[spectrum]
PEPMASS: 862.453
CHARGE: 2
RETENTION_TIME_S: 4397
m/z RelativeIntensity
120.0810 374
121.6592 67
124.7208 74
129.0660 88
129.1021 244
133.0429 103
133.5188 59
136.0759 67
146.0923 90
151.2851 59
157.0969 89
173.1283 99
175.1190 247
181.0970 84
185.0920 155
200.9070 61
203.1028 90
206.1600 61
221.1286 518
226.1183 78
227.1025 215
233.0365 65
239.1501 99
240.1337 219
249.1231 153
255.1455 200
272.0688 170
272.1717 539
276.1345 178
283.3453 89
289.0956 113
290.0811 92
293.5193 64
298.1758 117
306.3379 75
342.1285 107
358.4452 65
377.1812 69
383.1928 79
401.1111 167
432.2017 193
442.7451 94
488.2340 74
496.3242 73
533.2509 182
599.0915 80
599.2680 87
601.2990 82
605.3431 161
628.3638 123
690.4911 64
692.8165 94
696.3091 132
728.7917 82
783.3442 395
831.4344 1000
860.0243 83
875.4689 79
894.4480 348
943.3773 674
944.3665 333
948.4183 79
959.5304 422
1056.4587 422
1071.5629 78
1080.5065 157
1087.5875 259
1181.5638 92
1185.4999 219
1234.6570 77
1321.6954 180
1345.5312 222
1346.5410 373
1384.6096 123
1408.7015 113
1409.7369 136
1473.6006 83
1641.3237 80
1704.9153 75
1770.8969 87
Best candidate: TTLSSFQKPEFSVPR
Estimated confidence: 99%
Also possible: none close
Modifications: none; Elemental formula: C78H122N20O24; Calculated monoisotopic mass: 1722.8941 Da; Intensity explained: 29%; Order not fixed by the main ion series: L3-S4, P9-E10, F11-V13
Matched peaks: y1 at 175.12; y2 at 272.17; y5 at 605.34; y7 at 831.43; y8 at 959.53; y9 at 1087.59; y10 at 1234.66; y11 at 1321.70; b2 at 203.10; y2-17 at 255.15; b2-18 at 185.09; b3-18 at 298.18; b8-18 at 875.47; imm. F at 120.08
Probably co-isolated: TFQC(cam)ELC(cam)SYTC(cam)PR/2 at m/z 861.36, with b2 at 249.12; b3 at 377.18; y3 at 432.20; y4 at 533.25; y5 at 696.31; y6 at 783.34; y7 at 943.38; y8 at 1056.46; y9 at 1185.50; y10 at 1345.53; y11 at 1473.60

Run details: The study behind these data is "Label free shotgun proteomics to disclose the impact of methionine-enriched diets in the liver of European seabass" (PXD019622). Sample origin: Dicentrarchus labrax. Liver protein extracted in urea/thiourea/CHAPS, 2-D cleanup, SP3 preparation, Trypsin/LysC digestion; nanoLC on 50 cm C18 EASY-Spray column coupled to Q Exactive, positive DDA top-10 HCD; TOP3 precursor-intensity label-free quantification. Experimental condition: material: liver; time: 85 days of feeding. The protease here was trypsin. Instrument for these spectra: Q Exactive.